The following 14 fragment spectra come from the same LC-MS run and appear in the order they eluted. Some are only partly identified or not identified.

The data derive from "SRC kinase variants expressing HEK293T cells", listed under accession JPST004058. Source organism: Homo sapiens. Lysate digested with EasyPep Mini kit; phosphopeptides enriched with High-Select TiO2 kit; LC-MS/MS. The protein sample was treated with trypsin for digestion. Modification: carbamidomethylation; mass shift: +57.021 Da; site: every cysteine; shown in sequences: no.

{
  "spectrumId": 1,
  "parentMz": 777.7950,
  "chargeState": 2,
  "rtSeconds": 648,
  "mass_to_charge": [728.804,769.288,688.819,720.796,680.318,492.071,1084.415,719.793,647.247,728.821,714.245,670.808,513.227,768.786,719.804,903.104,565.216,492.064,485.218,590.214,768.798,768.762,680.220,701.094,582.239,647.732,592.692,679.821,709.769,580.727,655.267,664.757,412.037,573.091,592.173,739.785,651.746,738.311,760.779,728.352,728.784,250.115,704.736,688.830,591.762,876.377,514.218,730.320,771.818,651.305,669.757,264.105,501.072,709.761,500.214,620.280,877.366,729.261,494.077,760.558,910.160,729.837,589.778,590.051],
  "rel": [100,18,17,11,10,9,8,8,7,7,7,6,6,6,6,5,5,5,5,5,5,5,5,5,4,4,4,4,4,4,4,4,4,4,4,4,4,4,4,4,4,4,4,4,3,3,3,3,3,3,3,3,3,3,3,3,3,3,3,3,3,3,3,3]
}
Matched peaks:
  590.214 y9++
  647.247 y11++
  513.227 b5
  680.220 b6
  704.736 b12++
  655.267 y12-H3PO4++
  582.239 b6-H3PO4
  1084.415 b10-H3PO4
  728.804 parent-H3PO4++
  768.786 parent-H2O++
  769.288 parent-NH3++
  729.261 internal PTHS(+79.97)PE
Assignment: FNGGHS(+79.97)PTHS(+79.97)PEK, 0.85; alternatively FNGGHS(+79.97)PT(+79.97)HSPEK, 0.10
The doubt is over which residue is modified.
PTMs: phosphorylation on S6 and phosphorylation on S10
From protein: CD2-associated protein (CD2AP, Q9Y5K6)
Protein positions: 505-517
Observed mass: 1553.575 Da

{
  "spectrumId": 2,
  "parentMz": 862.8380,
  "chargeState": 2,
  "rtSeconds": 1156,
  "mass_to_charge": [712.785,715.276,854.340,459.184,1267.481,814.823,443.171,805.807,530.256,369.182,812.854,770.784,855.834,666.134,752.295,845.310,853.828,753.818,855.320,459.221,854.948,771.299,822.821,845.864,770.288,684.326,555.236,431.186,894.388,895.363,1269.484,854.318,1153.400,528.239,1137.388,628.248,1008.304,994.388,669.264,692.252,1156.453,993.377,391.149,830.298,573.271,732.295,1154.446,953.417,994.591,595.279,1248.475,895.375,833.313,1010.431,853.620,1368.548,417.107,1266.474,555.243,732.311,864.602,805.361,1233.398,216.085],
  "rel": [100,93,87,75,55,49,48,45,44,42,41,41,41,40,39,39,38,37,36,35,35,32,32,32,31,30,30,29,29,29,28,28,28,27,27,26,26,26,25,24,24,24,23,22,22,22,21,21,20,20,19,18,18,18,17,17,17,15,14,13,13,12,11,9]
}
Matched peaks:
  628.248 y4
  715.276 y5
  830.298 y6
  993.377 y7
  1153.400 y8
  1266.474 y9
  712.785 y11++
  770.288 y12++
  805.807 y13++
  459.184 b5
  732.295 b7
  895.363 b8
  1248.475 y9-H2O
  555.243 b6-NH3
  431.186 a5
  853.828 parent-H2O++
  854.318 parent-NH3++
  770.784 y12++ 13C
  994.388 y7 13C
Assignment: NADGTICYDSTHY(+79.97)K, 0.99
PTMs: phosphorylation on Y13
From protein: Aldo-keto reductase family 1 member A1 (AKR1A1, P14550)
Protein positions: 128-141
Observed mass: 1723.661 Da

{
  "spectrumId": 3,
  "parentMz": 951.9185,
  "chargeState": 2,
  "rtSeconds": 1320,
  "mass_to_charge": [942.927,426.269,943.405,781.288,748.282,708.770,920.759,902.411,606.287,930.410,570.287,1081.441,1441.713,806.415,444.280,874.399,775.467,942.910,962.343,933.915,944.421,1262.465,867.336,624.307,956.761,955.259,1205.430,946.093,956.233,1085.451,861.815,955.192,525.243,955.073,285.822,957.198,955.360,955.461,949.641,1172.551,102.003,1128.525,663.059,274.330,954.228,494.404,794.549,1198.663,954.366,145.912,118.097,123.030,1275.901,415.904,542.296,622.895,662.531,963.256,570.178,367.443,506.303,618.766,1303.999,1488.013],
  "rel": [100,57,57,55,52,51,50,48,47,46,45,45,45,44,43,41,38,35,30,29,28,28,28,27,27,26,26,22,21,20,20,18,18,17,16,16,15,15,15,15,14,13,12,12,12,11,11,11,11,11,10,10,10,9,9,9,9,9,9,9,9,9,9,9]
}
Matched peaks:
  444.280 y4
  525.243 b5
  624.307 b6
  867.336 b7
  426.269 y4-H2O
  942.910 parent-H2O++
  943.405 parent-NH3++
Assignment: HATNTVY(+79.97)ETTCTPISK, 0.90
PTMs: phosphorylation on Y7
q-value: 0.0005
From protein: 1-phosphatidylinositol 4,5-bisphosphate phosphodiesterase eta-1 (PLCH1, Q4KWH8)
Protein positions: 1269-1284
Observed mass: 1901.822 Da

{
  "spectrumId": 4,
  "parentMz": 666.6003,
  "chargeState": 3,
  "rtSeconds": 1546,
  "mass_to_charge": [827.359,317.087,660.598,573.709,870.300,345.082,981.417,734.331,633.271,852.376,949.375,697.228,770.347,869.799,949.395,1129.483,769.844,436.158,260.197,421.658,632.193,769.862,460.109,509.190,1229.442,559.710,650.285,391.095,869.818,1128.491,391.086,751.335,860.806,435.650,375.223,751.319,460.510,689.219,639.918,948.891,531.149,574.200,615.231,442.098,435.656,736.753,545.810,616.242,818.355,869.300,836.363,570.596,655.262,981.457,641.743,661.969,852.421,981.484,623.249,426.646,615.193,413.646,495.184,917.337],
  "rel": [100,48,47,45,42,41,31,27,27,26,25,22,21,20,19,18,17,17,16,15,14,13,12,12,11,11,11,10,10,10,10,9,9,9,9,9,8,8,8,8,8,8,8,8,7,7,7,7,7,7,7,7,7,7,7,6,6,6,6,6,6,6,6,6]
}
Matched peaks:
  260.197 y2
  375.223 y3
  650.285 y5
  751.335 y6
  852.376 y7
  981.417 y8
  1128.491 y9
  633.271 y10++
  734.331 y12++
  769.844 y13++
  827.359 y14++
  345.082 b2
  460.109 b3
  531.149 b4
  632.193 b5
  870.300 b7
  435.656 b7++
  509.190 b8++
  573.709 b9++
  869.799 b14++
  818.355 y14-H2O++
  442.098 b3-H2O
  426.646 b7-H2O++
  1229.442 b10-H2O
  615.231 b10-H2O++
  860.806 b14-H2O++
  917.337 b15-H2O++
  317.087 a2
  660.598 parent-H2O+++
  391.095 internal CDD
  770.347 y13++ 13C
Assignment: TY(+79.97)DATTHFETTCDDIK, 0.99
PTMs: phosphorylation on Y2
From protein: Rab GDP dissociation inhibitor beta (GDI2, P50395)
Protein positions: 403-418
Observed mass: 1996.779 Da

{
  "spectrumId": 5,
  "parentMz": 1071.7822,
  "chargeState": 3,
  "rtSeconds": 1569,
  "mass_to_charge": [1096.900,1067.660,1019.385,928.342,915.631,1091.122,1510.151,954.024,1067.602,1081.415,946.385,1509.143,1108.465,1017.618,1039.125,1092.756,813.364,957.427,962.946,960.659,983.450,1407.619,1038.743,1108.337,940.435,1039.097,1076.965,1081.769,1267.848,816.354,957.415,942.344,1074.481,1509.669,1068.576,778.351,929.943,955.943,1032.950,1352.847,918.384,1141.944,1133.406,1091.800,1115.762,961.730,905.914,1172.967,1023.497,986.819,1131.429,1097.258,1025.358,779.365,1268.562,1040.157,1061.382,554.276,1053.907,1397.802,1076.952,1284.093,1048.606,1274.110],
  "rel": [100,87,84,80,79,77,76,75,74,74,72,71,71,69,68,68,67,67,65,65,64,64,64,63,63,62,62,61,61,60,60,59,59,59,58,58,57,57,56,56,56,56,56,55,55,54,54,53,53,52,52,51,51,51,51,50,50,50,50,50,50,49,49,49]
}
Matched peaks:
  1039.125 parent-H3PO4+++
Assignment: S(+79.97)HMSGS(+79.97)PGPGGSNTAPSTPVIGGSDKPGMEEK, 0.15; alternatively S(+79.97)HMSGSPGPGGSNTAPSTPVIGGS(+79.97)DKPGMEEK, 0.05; alternatively S(+79.97)HMSGSPGPGGSNTAPS(+79.97)TPVIGGSDKPGMEEK, 0.05; alternatively anything else, 0.75
The doubt is over which residue is modified.
Observed mass: 3212.325 Da

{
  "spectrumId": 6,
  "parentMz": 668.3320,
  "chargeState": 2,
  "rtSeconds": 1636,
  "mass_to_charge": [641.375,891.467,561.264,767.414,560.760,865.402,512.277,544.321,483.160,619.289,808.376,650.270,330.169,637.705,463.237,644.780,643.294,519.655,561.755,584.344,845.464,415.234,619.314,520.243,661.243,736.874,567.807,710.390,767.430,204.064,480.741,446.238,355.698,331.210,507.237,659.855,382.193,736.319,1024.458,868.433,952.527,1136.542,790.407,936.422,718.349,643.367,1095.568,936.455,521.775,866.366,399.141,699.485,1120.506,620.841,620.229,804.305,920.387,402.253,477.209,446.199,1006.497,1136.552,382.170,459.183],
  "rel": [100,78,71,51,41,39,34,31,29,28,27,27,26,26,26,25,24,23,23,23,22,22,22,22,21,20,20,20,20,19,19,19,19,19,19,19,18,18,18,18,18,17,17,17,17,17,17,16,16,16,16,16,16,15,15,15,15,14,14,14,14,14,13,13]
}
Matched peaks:
  544.321 y4
  891.467 y7
  446.238 y7++
  1006.497 y8
  330.169 b3
Assignment: SLEDPYSQQIR, 0.90
PTMs: none
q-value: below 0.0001
From protein: Integrator complex subunit 7 (INTS7, Q9NVH2)
Protein positions: 930-940
Observed mass: 1334.649 Da

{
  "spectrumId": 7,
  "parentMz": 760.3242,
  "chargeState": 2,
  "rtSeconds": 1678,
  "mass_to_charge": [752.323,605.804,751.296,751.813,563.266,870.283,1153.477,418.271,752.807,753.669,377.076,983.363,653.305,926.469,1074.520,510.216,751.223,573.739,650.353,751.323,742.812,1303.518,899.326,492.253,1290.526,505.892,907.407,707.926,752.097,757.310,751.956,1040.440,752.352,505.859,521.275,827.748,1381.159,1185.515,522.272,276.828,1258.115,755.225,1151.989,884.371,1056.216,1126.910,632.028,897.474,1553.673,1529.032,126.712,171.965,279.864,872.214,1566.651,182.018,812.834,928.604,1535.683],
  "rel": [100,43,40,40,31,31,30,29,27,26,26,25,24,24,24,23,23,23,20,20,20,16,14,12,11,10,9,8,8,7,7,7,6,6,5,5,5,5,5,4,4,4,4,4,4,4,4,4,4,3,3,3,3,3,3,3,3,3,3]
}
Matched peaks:
  870.283 y5
  983.363 y6
  1153.477 y8
  1290.526 y9
  650.353 b6
  1185.515 b9
  751.323 parent-H2O++
  751.813 parent-NH3++
Assignment: QTHGILEYY(+79.97)CR, 0.50; alternatively QTHGILEY(+79.97)YCR, 0.45
The doubt is over which residue is modified.
From protein: Probable ATP-dependent RNA helicase DDX41 (DDX41, Q9UJV9)
Protein positions: 272-282
Observed mass: 1518.634 Da

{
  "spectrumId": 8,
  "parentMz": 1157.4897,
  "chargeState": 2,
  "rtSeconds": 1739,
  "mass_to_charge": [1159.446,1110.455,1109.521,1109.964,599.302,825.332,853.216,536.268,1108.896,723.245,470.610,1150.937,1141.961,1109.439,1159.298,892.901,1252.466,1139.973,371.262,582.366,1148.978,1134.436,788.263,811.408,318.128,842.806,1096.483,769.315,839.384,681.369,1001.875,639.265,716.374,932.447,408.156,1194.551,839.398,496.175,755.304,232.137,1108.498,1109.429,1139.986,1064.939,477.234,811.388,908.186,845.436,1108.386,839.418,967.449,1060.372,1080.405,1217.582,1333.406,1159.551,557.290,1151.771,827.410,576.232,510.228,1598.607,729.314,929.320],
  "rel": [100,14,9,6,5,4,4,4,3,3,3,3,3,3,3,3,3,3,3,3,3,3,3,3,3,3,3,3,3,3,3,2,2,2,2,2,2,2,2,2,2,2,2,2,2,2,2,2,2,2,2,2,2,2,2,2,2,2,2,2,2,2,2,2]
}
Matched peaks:
  729.314 y6
  1080.405 y9
  1598.607 y14
  716.374 b7
  845.436 b8
  932.447 b9
  1096.483 y10-H3PO4
  599.302 b6-H2O
  827.410 b8-H2O
  1108.498 parent-H3PO4++
  1148.978 parent-NH3++
Assignment: VSITSEVESTSNS(+79.97)PSSSS(+79.97)LQK, 0.30; alternatively VSITSEVESTSNS(+79.97)PSSS(+79.97)SLQK, 0.20; alternatively VSITSEVESTSNS(+79.97)PSS(+79.97)SSLQK, 0.15; alternatively VSITSEVESTSNSPS(+79.97)SSS(+79.97)LQK, 0.05; alternatively anything else, 0.30
The doubt is over which residue is modified.
Observed mass: 2312.965 Da

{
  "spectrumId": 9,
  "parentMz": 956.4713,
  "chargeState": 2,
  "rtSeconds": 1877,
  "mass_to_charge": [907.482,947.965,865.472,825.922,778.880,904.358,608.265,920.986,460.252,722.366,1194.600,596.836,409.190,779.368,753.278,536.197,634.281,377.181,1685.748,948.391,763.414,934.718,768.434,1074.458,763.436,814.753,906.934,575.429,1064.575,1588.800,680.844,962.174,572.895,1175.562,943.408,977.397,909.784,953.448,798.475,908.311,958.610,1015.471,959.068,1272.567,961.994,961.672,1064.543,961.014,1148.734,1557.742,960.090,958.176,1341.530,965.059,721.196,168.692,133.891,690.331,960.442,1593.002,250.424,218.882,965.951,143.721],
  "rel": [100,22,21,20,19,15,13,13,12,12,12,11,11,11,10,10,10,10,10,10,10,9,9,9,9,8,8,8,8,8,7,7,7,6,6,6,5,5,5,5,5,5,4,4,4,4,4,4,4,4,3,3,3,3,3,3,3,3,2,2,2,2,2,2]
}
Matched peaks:
  763.414 y7
  1015.471 y9
  1272.567 y11
  906.934 y16++
  768.434 b7
  680.844 y13-H3PO4++
  907.482 parent-H3PO4++
  947.965 parent-NH3++
Assignment: VKEPSVQEAT(+79.97)STSDILK, 0.50; alternatively VKEPSVQEATSTS(+79.97)DILK, 0.20; alternatively VKEPSVQEATS(+79.97)TSDILK, 0.10; alternatively VKEPSVQEATST(+79.97)SDILK, 0.05; alternatively anything else, 0.15
The doubt is over which residue is modified.
From protein: Serine/arginine repetitive matrix protein 1 (SRRM1, Q8IYB3)
Protein positions: 230-246
Observed mass: 1910.928 Da

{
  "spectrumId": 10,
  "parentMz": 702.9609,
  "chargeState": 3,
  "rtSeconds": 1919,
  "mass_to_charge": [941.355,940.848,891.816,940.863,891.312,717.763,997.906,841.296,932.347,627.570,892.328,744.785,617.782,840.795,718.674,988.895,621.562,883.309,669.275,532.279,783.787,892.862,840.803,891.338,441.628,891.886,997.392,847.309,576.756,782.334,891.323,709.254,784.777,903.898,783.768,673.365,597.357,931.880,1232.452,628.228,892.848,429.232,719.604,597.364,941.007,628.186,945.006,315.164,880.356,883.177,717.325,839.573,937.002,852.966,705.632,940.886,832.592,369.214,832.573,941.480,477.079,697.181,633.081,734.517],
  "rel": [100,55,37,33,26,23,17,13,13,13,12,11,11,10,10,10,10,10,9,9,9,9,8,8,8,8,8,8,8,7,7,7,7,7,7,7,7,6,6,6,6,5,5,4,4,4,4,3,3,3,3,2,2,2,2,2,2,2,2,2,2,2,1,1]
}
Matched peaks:
  1232.452 y8
  717.763 y10++
  840.795 y12++
  891.312 y13++
  940.848 y14++
  627.570 y14+++
  997.392 y15++
  673.365 b6
  709.254 y10-NH3++
  932.347 y14-NH3++
  988.895 y15-NH3++
  429.232 internal LVTD
  841.296 y12++ 13C
  891.816 y13++ 13C
Assignment: LLVTDMSDAEQY(+79.97)RSY(+79.97)R, 0.85; alternatively anything else, 0.15
PTMs: phosphorylation on Y12 and phosphorylation on Y15
From protein: Histone acetyltransferase type B catalytic subunit (HAT1, O14929)
Protein positions: 337-352
Observed mass: 2105.861 Da

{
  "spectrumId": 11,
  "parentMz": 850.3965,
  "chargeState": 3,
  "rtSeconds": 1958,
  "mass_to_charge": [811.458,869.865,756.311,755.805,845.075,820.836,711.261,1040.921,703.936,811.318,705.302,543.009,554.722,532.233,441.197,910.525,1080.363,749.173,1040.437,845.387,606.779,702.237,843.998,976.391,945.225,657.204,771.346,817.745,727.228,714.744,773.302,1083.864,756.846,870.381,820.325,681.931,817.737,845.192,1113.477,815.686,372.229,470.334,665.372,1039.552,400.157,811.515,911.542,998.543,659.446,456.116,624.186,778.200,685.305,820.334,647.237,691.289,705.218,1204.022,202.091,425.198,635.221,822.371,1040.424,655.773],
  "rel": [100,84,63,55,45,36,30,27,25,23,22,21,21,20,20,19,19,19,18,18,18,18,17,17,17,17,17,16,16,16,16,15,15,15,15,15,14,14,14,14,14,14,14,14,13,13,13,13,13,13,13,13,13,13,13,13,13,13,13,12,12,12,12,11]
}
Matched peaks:
  470.334 y4
  811.458 y7
  910.525 y8
  1039.552 y9
  372.229 b4
  554.722 b10++
  655.773 b12++
  691.289 b13++
  755.805 b14++
  820.325 b15++
  869.865 b16++
  1040.424 b19++
  606.779 b12-H3PO4++
  771.346 b15-H3PO4++
  811.318 b15-H2O++
  817.737 parent-H3PO4+++
  441.197 internal VPED
  756.311 b14++ 13C
  1040.921 b19++ 13C
Assignment: KVSGDSS(+79.97)HTETTAEEVPEDPLLK, 0.25; alternatively KVSGDS(+79.97)SHTETTAEEVPEDPLLK, 0.25; alternatively KVS(+79.97)GDSSHTETTAEEVPEDPLLK, 0.20; alternatively KVSGDSSHT(+79.97)ETTAEEVPEDPLLK, 0.10; alternatively anything else, 0.20
The doubt is over which residue is modified.
From protein: BCL-6 corepressor (BCOR, Q6W2J9)
Protein positions: 1137-1159
Observed mass: 2548.168 Da

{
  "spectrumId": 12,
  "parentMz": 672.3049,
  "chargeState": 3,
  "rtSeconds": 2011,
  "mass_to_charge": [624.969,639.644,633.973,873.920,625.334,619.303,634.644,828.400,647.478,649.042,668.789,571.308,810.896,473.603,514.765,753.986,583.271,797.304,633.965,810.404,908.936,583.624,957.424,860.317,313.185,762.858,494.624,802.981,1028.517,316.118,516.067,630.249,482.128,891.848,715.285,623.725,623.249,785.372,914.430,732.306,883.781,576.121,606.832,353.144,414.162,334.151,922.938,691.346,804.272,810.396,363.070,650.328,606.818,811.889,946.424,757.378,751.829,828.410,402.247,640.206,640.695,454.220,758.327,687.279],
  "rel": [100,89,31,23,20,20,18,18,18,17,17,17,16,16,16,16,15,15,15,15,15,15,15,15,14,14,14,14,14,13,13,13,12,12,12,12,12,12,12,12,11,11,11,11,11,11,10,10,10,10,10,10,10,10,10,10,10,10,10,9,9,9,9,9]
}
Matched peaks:
  691.346 y6
  828.400 y7
  1028.517 y9
  514.765 y9++
  571.308 y10++
  606.818 y11++
  873.920 y15++
  957.424 y16++
  810.396 y7-H2O
  414.162 b4-H3PO4
  639.644 parent-H3PO4+++
  313.185 internal QAL
Assignment: TS(+79.97)QDYQALTVHDNLAMK, 0.60; alternatively TSQDY(+79.97)QALTVHDNLAMK, 0.30; alternatively T(+79.97)SQDYQALTVHDNLAMK, 0.10
The doubt is over which residue is modified.
From protein: Condensin complex subunit 3 (NCAPG, Q9BPX3)
Protein positions: 817-833
Observed mass: 2013.893 Da

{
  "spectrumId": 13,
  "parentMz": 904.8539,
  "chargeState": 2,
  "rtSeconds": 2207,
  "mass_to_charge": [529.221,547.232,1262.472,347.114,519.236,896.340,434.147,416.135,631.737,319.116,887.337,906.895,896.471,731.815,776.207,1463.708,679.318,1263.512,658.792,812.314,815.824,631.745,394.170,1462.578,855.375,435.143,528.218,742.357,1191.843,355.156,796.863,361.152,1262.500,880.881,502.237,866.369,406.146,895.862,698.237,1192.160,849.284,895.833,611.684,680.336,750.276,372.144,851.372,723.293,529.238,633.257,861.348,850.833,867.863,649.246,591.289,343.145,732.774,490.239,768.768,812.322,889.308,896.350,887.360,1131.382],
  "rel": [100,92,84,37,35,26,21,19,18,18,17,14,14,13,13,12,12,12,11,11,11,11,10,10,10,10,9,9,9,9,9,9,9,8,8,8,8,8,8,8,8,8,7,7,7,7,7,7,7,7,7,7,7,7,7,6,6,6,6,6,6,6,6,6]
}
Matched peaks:
  490.239 y3
  591.289 y4
  1262.472 y9
  631.737 y9++
  1462.578 y11
  347.114 b2
  434.147 b3
  547.232 b4
  1131.382 b8
  723.293 y11-NH3++
  416.135 b3-H2O
  529.221 b4-H2O
  519.236 a4
  896.340 parent-NH3++
  343.145 internal CSL-H2O
  361.152 internal CSL
Assignment: WCSLPY(+79.97)EDSTWER, 0.95
PTMs: phosphorylation on Y6
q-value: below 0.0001
From protein: Chromodomain-helicase-DNA-binding protein 7 (CHD7, Q9P2D1)
Protein positions: 908-920
Observed mass: 1807.693 Da

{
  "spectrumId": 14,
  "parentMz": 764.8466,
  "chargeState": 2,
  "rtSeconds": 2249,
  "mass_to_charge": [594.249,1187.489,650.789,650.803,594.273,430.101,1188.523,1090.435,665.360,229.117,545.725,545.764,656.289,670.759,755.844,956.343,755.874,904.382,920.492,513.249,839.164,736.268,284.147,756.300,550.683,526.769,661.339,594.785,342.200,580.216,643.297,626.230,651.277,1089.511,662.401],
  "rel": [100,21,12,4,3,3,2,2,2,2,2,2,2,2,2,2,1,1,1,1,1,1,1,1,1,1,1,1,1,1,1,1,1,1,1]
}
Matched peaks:
  661.339 y6
  904.382 y7
  1090.435 y9
  545.725 y9++
  1187.489 y10
  594.249 y10++
  650.789 y11++
  229.117 b2
  342.200 b3
  755.844 parent-H2O++
  430.101 internal GEY(+79.97)
Assignment: DLLPGEY(+79.97)VQMAGR, 0.90
PTMs: phosphorylation on Y7
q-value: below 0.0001
From protein: Superkiller complex protein 2 (SKIC2, Q15477)
Protein positions: 691-703
Observed mass: 1527.679 Da